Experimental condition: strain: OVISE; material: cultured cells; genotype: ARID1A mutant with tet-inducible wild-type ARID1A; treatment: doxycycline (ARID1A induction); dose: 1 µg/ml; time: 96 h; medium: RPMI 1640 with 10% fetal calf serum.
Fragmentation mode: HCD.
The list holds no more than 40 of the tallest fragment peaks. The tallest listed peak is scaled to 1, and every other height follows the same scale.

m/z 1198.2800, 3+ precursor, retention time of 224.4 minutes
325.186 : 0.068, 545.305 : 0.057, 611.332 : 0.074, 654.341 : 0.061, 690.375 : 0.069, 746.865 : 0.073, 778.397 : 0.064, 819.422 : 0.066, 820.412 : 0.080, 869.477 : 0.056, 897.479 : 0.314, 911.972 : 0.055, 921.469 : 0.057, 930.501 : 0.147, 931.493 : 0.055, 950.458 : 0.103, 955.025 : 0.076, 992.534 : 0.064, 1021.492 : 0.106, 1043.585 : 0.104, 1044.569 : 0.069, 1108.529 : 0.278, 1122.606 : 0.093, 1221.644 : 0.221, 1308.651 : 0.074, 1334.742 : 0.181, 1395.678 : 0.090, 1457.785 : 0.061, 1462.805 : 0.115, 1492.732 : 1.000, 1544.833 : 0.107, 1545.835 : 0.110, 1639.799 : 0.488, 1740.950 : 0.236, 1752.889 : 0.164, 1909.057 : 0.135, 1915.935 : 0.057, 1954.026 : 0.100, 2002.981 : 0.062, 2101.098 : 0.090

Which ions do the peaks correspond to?
1492.732 (y14) | 1639.799 (y15) | 897.479 (b8) | 1108.529 (y10) | 1221.644 (b11) | 1334.742 (b12) | 1752.889 (y16) | 1462.805 (b13) | 1021.492 (y9) | 950.458 (y8) | 1954.026 (b17) | 1122.606 (b10) | 2101.098 (b18) | 1395.678 (y13) | 820.412 (y15^2) | 611.332 (b11^2) | 1308.651 (y12) | 746.865 (y14^2) | 690.375 (y6) | 325.186 (PQV internal) | 819.422 (y7) | 2002.981 (y18) | 1915.935 (y17) | 911.972 (b16-H2O^2)

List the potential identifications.
SSLDRPQLPQVLQQSYIFPSSISAMEATITER (99%)